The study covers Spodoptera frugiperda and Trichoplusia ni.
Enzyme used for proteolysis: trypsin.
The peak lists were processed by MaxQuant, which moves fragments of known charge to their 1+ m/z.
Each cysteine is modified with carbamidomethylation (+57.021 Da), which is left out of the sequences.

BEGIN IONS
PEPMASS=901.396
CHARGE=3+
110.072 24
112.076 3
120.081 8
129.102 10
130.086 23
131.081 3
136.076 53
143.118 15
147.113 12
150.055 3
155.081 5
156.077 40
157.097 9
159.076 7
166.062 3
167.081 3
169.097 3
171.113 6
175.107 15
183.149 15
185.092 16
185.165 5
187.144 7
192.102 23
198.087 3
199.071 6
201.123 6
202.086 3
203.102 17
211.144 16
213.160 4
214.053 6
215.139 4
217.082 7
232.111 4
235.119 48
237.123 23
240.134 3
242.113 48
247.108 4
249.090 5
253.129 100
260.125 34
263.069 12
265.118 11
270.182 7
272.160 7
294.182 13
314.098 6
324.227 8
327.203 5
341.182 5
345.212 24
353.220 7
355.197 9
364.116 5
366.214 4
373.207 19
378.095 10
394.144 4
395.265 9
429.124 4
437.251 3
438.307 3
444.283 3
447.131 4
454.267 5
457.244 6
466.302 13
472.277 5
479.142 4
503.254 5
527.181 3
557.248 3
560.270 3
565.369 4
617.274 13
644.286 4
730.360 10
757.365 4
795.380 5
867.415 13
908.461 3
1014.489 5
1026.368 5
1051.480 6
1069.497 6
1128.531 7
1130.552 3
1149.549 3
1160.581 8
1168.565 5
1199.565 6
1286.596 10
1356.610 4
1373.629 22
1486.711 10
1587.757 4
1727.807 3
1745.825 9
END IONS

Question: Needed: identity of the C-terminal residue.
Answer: Lysine, written K.

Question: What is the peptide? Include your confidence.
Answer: YTM(ox)DDSEVSATLSSANFHLCYFK
Assignment confidence: very strong, 99%

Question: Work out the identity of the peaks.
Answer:
147.11	y1
294.18	y2
457.24	y3
617.27	y4
730.36	y5
867.42	y6
1014.49	y7
1128.53	y8
1199.57	y9
1286.60	y10
1373.63	y11
1486.71	y12
1587.76	y13
1745.83	y15
265.12	b2
527.18	b4
129.10	y1-H2O
130.09	y1-NH3
1356.61	y11-NH3
1727.81	y15-H2O
247.11	b2-H2O
394.14	b3-H2O
1026.37	b9-H2O
237.12	a2
242.11	int. SAT-H2O
260.13	int. SAT
364.12	int. TM(ox)D
373.21	int. SATL
378.10	int. M(ox)DD
479.14	int. TM(ox)DD
110.07	H immonium
120.08	F immonium
136.08	Y immonium